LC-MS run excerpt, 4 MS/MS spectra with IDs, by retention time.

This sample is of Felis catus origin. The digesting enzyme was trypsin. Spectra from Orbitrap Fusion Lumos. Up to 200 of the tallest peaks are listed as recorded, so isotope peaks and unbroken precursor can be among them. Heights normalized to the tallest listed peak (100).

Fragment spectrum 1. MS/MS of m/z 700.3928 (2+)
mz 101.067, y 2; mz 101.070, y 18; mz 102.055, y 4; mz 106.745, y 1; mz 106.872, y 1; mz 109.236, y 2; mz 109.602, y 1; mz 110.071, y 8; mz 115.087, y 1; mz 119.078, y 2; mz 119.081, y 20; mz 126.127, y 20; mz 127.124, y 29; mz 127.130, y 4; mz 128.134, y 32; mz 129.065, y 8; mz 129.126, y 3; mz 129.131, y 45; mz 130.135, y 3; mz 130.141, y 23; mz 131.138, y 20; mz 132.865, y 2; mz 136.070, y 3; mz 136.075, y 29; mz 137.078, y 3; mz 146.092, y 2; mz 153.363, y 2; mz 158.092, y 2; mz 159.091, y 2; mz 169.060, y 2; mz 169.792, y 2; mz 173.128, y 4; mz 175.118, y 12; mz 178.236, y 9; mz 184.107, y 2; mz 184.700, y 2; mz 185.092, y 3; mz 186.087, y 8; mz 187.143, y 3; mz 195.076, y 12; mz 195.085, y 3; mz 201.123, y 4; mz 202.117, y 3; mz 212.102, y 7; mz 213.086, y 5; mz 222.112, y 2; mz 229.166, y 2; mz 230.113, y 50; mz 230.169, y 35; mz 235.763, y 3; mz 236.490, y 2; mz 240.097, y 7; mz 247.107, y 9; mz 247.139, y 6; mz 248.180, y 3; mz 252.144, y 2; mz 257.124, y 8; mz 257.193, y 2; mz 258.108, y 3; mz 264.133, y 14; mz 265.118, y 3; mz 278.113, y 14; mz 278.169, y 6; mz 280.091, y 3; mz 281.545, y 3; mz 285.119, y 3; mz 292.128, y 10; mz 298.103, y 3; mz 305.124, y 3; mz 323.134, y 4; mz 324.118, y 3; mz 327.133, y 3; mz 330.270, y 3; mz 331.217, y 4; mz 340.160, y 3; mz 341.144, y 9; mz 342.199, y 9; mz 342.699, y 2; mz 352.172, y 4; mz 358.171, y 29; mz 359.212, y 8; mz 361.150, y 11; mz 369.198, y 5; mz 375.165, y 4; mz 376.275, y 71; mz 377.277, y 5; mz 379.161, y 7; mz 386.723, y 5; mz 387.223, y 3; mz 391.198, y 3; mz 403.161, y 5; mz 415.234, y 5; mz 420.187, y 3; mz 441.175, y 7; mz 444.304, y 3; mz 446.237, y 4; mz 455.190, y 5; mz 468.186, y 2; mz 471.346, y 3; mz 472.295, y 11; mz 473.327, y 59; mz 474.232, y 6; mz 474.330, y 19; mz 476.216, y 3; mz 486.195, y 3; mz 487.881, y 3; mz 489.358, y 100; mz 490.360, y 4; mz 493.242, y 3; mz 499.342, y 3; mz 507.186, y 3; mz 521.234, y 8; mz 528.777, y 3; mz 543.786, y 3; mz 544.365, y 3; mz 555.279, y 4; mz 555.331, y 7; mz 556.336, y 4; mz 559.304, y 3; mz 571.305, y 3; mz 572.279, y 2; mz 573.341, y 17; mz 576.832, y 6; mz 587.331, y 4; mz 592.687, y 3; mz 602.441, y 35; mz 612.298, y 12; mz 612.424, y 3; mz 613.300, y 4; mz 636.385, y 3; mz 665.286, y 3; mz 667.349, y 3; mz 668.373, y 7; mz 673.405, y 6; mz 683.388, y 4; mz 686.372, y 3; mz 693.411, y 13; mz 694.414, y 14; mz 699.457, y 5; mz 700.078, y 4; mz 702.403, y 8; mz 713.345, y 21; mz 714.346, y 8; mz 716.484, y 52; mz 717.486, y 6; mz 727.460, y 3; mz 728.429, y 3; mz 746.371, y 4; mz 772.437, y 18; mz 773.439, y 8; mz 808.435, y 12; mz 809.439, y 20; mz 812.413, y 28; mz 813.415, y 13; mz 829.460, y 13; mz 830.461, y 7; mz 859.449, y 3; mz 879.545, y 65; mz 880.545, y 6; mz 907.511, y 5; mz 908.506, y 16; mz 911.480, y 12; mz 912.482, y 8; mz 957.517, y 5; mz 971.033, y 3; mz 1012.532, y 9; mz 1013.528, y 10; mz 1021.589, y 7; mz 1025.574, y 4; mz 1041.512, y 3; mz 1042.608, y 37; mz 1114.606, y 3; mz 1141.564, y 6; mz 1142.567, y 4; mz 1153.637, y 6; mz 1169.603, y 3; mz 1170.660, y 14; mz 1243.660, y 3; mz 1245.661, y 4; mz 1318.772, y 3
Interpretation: TQQYYNILK(tmt)
ID confidence: near certain, 99%
Theoretical neutral mass: 1398.7710 Da
Species: Felis catus
Annotation: 376.275 -> y1, 489.358 -> y2, 602.441 -> y3, 716.484 -> y4, 879.545 -> y5, 1042.608 -> y6, 1170.660 -> y7, 230.113 -> b2, 358.171 -> b3, 521.234 -> b4, 471.346 -> y2-H2O, 1025.574 -> y6-NH3, 1153.637 -> y7-NH3, 212.102 -> b2-H2O, 213.086 -> b2-NH3, 340.160 -> b3-H2O, 341.144 -> b3-NH3, 202.117 -> a2, 493.242 -> a4, 257.124 -> internal QQ, 264.133 -> internal QY-CO, 278.113 -> internal YN, 292.128 -> internal QY, 327.133 -> internal YY, 391.198 -> internal YNI, 420.187 -> internal QQY, 441.175 -> internal YYN, 455.190 -> internal QYY, 101.070 -> imm(Q), 136.075 -> imm(Y), 230.169 -> cleaved tag, 126.127 -> reporter, 127.124 -> reporter, 127.130 -> reporter, 128.134 -> reporter, 129.126 -> reporter, 129.131 -> reporter, 130.135 -> reporter, 130.141 -> reporter, 131.138 -> reporter, 137.078 -> imm(Y) isotope, 377.277 -> y1 isotope, 490.360 -> y2 isotope, 717.486 -> y4 isotope, 880.545 -> y5 isotope

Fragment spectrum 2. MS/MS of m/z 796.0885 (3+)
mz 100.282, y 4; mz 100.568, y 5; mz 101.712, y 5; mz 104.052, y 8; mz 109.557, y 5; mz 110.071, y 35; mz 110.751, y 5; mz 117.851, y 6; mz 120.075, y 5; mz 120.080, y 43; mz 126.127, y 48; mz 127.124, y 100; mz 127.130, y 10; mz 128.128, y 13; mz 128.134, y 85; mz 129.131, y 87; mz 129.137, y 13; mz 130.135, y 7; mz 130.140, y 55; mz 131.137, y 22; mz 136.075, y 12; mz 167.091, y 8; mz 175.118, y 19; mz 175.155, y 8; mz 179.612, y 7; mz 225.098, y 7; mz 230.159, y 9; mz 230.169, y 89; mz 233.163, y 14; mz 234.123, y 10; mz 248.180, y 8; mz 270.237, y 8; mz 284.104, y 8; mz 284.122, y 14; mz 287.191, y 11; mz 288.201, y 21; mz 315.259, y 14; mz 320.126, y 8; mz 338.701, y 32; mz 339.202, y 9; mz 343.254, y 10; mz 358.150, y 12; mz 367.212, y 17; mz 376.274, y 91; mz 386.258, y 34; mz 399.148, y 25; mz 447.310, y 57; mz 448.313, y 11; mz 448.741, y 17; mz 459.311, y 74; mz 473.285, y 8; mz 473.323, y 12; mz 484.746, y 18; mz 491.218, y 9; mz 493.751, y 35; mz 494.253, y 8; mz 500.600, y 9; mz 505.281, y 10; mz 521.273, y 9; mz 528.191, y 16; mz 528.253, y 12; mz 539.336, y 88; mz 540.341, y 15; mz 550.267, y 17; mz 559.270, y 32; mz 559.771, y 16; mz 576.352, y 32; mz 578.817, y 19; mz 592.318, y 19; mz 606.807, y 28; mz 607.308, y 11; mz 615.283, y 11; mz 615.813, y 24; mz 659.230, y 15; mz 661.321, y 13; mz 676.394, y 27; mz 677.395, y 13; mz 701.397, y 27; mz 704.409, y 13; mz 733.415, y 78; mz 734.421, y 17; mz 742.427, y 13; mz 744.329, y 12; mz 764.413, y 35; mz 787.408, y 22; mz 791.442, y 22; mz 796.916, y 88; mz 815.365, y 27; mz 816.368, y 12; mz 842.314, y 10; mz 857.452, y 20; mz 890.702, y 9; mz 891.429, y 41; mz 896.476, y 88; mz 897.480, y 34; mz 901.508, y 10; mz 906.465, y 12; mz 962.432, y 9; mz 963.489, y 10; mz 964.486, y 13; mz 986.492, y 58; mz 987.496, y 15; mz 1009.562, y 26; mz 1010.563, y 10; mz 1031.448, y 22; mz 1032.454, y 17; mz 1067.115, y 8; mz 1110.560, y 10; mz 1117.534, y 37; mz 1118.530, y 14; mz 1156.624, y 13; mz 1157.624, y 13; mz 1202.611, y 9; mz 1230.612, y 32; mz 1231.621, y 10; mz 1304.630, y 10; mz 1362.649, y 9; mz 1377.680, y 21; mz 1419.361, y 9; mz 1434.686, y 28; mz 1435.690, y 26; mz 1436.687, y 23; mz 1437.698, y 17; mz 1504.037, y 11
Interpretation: TK(tmt)PADDEMLFIYGHYK(tmt)
ID confidence: near certain, 99%
Theoretical neutral mass: 2385.2444 Da
Species: Felis catus
Annotation: 376.274 -> y1, 539.336 -> y2, 676.394 -> y3, 338.701 -> y3++, 733.415 -> y4, 367.212 -> y4++, 896.476 -> y5, 448.741 -> y5++, 1009.562 -> y6, 505.281 -> y6++, 1156.624 -> y7, 578.817 -> y7++, 459.311 -> b2, 230.159 -> b2++, 742.427 -> b5, 857.452 -> b6, 986.492 -> b7, 493.751 -> b7++, 1117.534 -> b8, 559.270 -> b8++, 1230.612 -> b9, 615.813 -> b9++, 1377.680 -> b10, 484.746 -> b7-H2O++, 550.267 -> b8-H2O++, 606.807 -> b9-H2O++, 284.122 -> internal PAD, 358.150 -> internal YGH, 399.148 -> internal PADD, 528.191 -> internal PADDE, 659.230 -> internal PADDEM, 104.052 -> imm(M), 110.071 -> imm(H), 120.080 -> imm(F), 136.075 -> imm(Y), 230.169 -> cleaved tag, 126.127 -> reporter, 127.124 -> reporter, 127.130 -> reporter, 128.128 -> reporter, 128.134 -> reporter, 129.131 -> reporter, 129.137 -> reporter, 130.135 -> reporter, 130.140 -> reporter, 131.137 -> reporter, 339.202 -> y3++ isotope, 494.253 -> b7++ isotope, 540.341 -> y2 isotope, 559.771 -> b8++ isotope, 607.308 -> b9-H2O++ isotope, 677.395 -> y3 isotope, 734.421 -> y4 isotope, 897.480 -> y5 isotope, 987.496 -> b7 isotope, 1010.563 -> y6 isotope, 1118.530 -> b8 isotope, 1157.624 -> y7 isotope, 1231.621 -> b9 isotope

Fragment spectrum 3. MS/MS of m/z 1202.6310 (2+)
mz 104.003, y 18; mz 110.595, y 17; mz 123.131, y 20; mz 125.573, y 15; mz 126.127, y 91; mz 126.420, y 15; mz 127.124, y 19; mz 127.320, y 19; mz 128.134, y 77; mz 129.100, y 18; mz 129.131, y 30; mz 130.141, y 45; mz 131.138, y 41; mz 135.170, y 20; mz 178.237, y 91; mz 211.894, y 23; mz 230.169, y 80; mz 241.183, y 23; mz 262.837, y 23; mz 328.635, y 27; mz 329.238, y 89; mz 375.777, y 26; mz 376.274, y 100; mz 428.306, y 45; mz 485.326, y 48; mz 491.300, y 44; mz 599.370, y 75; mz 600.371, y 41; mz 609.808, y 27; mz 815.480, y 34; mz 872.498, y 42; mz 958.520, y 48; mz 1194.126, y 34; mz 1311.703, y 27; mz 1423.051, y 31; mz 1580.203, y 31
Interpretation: (tmt)-VVGNPFDSQTEQGPQVDK(tmt) picked at isotope +1
ID confidence: near certain, 99%
Theoretical neutral mass: 2402.2483 Da
Species: Felis catus
Annotation: 376.274 -> y1, 491.300 -> y2, 815.480 -> y5, 872.498 -> y6, 329.238 -> b1, 428.306 -> b2, 485.326 -> b3, 599.370 -> b4, 958.520 -> b7, 230.169 -> cleaved tag, 126.127 -> reporter, 127.124 -> reporter, 128.134 -> reporter, 129.131 -> reporter, 130.141 -> reporter, 131.138 -> reporter, 600.371 -> b4 isotope

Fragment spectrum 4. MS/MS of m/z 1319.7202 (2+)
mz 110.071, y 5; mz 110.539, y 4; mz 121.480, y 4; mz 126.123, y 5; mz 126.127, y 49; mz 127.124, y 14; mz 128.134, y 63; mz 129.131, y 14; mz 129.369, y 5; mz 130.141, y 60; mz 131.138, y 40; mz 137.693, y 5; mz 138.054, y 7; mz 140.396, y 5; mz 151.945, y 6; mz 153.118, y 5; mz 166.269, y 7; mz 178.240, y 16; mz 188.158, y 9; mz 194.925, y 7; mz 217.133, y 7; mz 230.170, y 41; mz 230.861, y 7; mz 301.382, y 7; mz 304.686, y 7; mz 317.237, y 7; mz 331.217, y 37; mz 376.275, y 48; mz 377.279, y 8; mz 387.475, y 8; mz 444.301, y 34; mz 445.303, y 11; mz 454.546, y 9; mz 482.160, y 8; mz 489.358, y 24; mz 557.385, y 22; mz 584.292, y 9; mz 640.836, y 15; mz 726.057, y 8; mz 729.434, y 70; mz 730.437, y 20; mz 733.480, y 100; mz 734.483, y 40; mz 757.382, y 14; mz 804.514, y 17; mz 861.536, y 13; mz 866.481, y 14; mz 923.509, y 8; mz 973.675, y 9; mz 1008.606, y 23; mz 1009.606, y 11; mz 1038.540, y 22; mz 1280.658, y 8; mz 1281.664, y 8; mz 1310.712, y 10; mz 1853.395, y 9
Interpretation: (tmt)-TLIGDHGDELYSVFGAPFLK(tmt) picked at isotope +1
ID confidence: near certain, 99%
Theoretical neutral mass: 2636.4256 Da
Annotation: 376.275 -> y1, 489.358 -> y2, 733.480 -> y4, 804.514 -> y5, 861.536 -> y6, 1008.606 -> y7, 331.217 -> b1, 444.301 -> b2, 557.385 -> b3, 729.434 -> b5, 923.509 -> b7, 1038.540 -> b8, 1280.658 -> b10, 640.836 -> b10++, 1310.712 -> precursor-NH3++, 110.071 -> imm(H), 230.170 -> cleaved tag, 126.123 -> reporter, 126.127 -> reporter, 127.124 -> reporter, 128.134 -> reporter, 129.131 -> reporter, 130.141 -> reporter, 131.138 -> reporter, 377.279 -> y1 isotope, 445.303 -> b2 isotope, 730.437 -> b5 isotope, 734.483 -> y4 isotope, 1009.606 -> y7 isotope, 1281.664 -> b10 isotope